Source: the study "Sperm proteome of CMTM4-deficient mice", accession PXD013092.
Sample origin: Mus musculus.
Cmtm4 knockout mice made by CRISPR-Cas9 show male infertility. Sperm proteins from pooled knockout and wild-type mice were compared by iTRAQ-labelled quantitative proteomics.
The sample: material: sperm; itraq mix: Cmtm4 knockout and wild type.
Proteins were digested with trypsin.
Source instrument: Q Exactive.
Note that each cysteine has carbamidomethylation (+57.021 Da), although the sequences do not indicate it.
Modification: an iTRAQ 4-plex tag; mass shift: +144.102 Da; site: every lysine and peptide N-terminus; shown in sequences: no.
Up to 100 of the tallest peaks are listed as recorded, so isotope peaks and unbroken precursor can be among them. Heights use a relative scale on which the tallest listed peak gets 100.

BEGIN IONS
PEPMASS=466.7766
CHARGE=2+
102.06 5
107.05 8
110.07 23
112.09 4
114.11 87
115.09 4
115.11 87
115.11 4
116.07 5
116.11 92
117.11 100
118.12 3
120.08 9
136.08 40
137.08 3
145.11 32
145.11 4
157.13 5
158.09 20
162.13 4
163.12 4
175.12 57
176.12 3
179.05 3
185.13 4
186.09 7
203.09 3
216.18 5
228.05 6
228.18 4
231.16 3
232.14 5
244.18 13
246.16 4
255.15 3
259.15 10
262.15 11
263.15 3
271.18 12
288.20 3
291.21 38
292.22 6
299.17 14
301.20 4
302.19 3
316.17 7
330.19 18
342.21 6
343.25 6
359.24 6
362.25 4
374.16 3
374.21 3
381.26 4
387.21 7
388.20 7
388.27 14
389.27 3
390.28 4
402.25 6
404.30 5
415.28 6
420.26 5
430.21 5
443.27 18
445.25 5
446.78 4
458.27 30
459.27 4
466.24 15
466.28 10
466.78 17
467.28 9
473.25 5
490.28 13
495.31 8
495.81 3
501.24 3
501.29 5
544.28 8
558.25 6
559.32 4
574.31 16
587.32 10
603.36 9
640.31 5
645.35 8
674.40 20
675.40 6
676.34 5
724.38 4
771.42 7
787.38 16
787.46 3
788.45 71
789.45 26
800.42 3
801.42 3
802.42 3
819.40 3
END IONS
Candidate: NAIMAIR (weak) or NALMAIR (weak)
The sequence fits with Ile and with Leu.
Peak assignments for the leading candidate: 112.09 = immonium R-NH3, 114.11 = reporter ion, 115.11 = reporter ion, 115.11 = reporter ion, 116.11 = reporter ion, 117.11 = reporter ion, 118.12 = reporter ion iso1, 145.11 = intact tag, 158.09 = y(1)-NH3, 175.12 = y(1), 176.12 = y(1) iso1, 231.16 = a(1), 259.15 = b(1), 271.18 = y(2)-NH3, 288.20 = y(2), 302.19 = a(2), 316.17 = internal AIM, 330.19 = b(2), 342.21 = y(3)-NH3, 359.24 = y(3), 387.21 = internal AIMA, 415.28 = a(3), 443.27 = b(3), 466.78 = precursor^2, 467.28 = precursor^2 iso1, 473.25 = y(4)-NH3, 490.28 = y(4), 574.31 = b(4), 603.36 = y(5), 645.35 = b(5), 674.40 = y(6), 675.40 = y(6) iso1